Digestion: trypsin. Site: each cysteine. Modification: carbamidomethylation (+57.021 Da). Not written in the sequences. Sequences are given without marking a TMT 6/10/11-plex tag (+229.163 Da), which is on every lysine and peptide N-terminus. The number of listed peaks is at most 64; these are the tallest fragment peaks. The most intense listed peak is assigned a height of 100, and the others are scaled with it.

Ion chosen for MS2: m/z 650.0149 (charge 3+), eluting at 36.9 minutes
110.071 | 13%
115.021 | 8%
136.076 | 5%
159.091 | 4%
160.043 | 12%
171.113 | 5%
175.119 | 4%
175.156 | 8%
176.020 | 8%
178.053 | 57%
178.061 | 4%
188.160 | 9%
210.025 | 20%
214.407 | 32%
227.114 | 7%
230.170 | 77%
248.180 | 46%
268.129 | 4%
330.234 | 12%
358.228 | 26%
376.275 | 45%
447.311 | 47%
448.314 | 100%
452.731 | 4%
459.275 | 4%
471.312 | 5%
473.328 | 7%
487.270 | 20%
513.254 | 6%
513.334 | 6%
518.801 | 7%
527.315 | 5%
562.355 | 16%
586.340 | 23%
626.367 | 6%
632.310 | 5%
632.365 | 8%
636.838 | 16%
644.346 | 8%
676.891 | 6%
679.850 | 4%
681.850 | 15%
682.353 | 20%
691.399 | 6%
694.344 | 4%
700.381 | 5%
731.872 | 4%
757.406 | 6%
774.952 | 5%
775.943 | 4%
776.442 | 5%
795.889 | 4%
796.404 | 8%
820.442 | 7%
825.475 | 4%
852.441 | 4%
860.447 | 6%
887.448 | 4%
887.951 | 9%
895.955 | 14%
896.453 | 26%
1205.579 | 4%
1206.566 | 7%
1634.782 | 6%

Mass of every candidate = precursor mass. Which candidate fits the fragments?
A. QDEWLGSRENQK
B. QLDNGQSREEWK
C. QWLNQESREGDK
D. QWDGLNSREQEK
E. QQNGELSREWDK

Selected: B, QLDNGQSREEWK. Match counts for b and y ions: 2 for A, 10 for B, 2 for C, 2 for D and 3 for E.

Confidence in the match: very strong
Ion assignments:
159.091 imm(W)
230.170 tag ion
330.234 a1
358.228 b1
376.275 y1
471.312 b2
562.355 y2
586.340 b3
644.346 precursor-17(3+)
681.850 y9(2+)
682.353 y9(2+) iso1
691.399 y3
700.381 b4
757.406 b5
820.442 y4